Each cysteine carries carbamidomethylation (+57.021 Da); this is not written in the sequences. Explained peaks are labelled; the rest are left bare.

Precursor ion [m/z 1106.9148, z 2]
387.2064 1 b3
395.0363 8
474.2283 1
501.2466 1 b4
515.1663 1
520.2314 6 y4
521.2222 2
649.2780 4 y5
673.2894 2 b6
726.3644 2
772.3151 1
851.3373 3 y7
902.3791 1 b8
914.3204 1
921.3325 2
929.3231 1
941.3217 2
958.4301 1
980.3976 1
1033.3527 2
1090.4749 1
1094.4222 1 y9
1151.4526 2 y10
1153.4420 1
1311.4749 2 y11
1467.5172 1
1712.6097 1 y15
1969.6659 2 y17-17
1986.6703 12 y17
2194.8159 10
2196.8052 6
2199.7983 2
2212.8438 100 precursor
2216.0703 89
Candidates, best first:
* LLCNGDNDCGDQSDEANCR [high, 90%]
PTMs: only the fixed ones
Error: -2.9 ppm
Share of listed intensity explained: 51%
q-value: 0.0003
Source protein: Complement component C8 beta chain (C8B, P07358)
Protein positions: 138-156

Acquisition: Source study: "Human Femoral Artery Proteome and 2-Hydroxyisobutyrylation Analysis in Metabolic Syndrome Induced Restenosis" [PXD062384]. Source organism: Homo sapiens. The digest was prepared with trypsin. Instrument for these spectra: timsTOF Pro. Note that fragments of known charge are reported as if singly charged.